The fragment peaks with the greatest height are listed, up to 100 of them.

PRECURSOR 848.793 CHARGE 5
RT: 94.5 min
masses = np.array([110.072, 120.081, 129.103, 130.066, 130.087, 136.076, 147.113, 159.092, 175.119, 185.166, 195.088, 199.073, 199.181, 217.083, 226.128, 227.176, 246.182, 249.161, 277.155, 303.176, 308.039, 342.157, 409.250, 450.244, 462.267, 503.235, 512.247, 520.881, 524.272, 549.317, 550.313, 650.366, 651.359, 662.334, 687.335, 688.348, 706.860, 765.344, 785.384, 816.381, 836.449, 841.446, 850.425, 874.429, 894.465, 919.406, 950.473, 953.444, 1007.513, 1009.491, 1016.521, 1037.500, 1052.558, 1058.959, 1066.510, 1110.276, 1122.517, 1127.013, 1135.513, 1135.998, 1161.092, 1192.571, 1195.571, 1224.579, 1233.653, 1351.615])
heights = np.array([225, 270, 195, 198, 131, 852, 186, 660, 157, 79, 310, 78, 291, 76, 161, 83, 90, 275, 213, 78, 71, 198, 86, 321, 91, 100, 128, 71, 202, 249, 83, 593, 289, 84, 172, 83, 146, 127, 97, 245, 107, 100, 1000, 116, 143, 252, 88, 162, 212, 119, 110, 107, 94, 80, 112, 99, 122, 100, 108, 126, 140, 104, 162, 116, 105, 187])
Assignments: y1 +R at 175.12, y2 +Q at 303.18, y3 +F at 450.24, y4 +V at 549.32, y5 +T at 650.37, y6 +W at 836.45, y8 +GG at 950.47, y9 +G at 1007.51, y10 +D at 1122.52, b2 +GH at 195.09, b3 +F at 342.16, b7 at 785.38, b9(2+) +HT at 512.25, b12(2+) +IYL at 706.86, b30(3+) at 1135.51, b9-H2O(2+) at 503.24, int. DT-H2O at 199.07, int. DT at 217.08, int. IY-CO at 249.16, int. IY at 277.16, Imm-H at 110.07, Imm-F at 120.08, Imm-Y at 136.08, Imm-W at 159.09
First choice: GHFLSGWHTIYLP(+15.99)DC(+57.02)RPLTVLC(+57.02)DM(+15.99)DTDGGGWTVFQR
Match confidence: 0.15
Not ruled out: GHFLSGWHTIYLPDC(+57.02)RP(+15.99)LTVLC(+57.02)DM(+15.99)DTDGGGWTVFQR (confidence 0.15)
The doubt is over which residue is modified.

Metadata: The sample was prepared from Homo sapiens. Sample details: material: hemodialysis membrane eluate; clinical group: end stage renal disease; treatment: hemodialysis; extract: chaotropic buffer elution; time: day 5; method: Orbitrap Exploris 480 with FAIMS. The enzyme used for digestion was trypsin. MS2 fragmentation method: HCD.